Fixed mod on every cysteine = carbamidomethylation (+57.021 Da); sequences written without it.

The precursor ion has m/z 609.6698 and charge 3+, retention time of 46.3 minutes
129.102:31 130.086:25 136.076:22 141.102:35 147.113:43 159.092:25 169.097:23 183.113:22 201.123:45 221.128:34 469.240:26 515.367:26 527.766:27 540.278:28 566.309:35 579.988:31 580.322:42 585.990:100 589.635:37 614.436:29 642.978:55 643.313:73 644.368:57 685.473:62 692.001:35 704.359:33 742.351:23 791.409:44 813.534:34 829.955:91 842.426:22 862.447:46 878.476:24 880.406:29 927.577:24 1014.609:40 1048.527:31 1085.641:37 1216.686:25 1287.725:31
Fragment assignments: 585.990 is y17^3, 829.955 is y16^2, 685.473 is y6, 644.368 is y12^2, 791.409 is b16^2, 147.113 is y1, 1014.609 is y9, 1085.641 is y10, 141.102 is a2, 813.534 is y7, 129.102 is y1-H2O, 1287.725 is y12, 614.436 is y5, 540.278 is b6, 469.240 is internal-PGTNV, 515.367 is y4, 1216.686 is y11, 130.086 is y1-NH3, 927.577 is y8, 878.476 is y17^2, 169.097 is b2, 742.351 is b8
Rank 1: APGTNVAMASNQAVRIVK
Confidence: 99%
Chemical formula: C77H135N25O24S
Monoisotopic mass: 1825.9833 Da
Explained intensity: 57%
Bonds covered: 13 of 17
Protein: E3 SUMO-protein ligase RanBP2 (RANBP2, P49792)
Protein positions: 1307-1324
Protein's organism: Homo sapiens
Measured neutral mass: 1825.988 Da
Residues whose order the peaks leave open: G3-V6, R15-I16

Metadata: The material is from Homo sapiens. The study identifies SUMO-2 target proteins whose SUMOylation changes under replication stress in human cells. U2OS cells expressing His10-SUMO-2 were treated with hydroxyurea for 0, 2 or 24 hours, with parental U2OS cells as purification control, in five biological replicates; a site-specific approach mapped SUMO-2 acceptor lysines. Recorded for this sample: strain: U2OS; treatment: untreated; time: 0 h; extract: His10-SUMO-2 conjugate purification (denaturing). The peptides come from proteins digested with trypsin. The experiment used HCD for fragmentation.